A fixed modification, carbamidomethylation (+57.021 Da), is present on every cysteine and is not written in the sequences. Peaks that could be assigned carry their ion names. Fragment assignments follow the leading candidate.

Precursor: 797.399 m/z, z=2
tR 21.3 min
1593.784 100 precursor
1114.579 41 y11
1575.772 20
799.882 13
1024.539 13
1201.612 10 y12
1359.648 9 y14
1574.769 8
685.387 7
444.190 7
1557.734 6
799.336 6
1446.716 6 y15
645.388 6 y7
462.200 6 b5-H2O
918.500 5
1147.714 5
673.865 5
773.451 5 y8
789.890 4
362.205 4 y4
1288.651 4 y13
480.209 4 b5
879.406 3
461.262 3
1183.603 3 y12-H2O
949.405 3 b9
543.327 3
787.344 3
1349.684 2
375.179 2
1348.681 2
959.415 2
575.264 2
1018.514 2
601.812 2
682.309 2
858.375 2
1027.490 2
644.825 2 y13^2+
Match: FSASSPDEQALVSGAK
Confidence: 99%
Elemental formula: C68H108N18O26
Monoisotopic mass: 1592.7682 Da
Order not fixed by the main ion series: P6-E8, A10-V12, S13-K16

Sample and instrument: The sample derives from Phytophthora nicotianae. The study asks which membrane proteins of Phytophthora parasitica zoospores could mediate environmental sensing, and whether they are polarized between flagella and cell body. Flagella and cell bodies were separated by vortexing, enriched for membrane proteins, gel-fractionated into bands and analysed by label-free LC-MS/MS in four biological replicates per fraction. Conditions of this sample: material: zoospore flagella membrane fraction; time: zoospore stage; medium: V8 liquid medium, then 2% water agar for 7 days, zoospores released in water; extract: membrane-enriched (Mem-PER), SDS-PAGE gel band in-gel tryptic digest. The peptides result from digestion with trypsin. Which instrument? timsTOF Pro.